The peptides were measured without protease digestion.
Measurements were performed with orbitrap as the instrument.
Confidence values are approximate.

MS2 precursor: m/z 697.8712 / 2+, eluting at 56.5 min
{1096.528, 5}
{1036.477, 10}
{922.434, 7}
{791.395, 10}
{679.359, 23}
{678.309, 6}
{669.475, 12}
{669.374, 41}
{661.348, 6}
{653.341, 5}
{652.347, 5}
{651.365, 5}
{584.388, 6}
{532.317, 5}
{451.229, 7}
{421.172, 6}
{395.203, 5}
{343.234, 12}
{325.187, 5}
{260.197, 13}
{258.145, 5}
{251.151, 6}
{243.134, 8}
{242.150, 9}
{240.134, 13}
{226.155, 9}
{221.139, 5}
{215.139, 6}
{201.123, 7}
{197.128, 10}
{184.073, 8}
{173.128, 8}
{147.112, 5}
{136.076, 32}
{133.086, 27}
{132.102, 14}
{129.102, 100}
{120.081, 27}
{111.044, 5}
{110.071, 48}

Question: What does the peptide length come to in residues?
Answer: Length: 11 residues.

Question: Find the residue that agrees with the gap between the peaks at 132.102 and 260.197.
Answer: The gap amounts to 128.095; the matching residue is lysine (K) at residue mass 128.095.

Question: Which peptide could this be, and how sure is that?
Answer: KEYQELMNVKL
Reliability: 0.99

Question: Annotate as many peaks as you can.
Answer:
mz,ion
136.076,immonium Y
132.102,y1+
240.134,b2-H2O+
260.197,y2+
1036.477,b8+
791.395,b6+
922.434,b7+
421.172,EYQ internal
678.309,b5+
258.145,b2+